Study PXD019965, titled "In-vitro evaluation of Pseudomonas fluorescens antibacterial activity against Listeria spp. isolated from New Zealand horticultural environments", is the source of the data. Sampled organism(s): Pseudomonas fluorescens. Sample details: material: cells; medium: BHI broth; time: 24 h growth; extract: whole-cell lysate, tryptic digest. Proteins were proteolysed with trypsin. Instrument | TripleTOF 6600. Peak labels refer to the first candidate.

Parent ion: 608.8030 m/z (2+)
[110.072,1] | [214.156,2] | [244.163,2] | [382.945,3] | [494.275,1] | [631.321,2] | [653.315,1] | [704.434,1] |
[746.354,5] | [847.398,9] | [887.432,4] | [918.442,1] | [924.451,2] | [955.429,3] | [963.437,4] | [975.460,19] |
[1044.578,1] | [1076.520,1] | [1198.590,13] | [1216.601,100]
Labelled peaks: 214.156 (a2+), 244.163 (y2+), 631.321 (y5+), 746.354 (y6+), 847.398 (y7+), 918.442 (y8+), 955.429 (b9-H2O+), 975.460 (y9+), 1216.601 (p+)
Sequence: QLGATDC[Carbamidomethyl]INPK
ID confidence: near certain, 99%
Not ruled out: none
PTMs: carbamidomethylation on C7 | Molecular formula: C50H85N15O18S | Calculated mass: 1215.5918 Da | Error: -0.3 ppm | Intensity explained: 81% | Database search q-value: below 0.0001 | Order not fixed by the main ion series: Q1-L2, C7-N9, P10-K11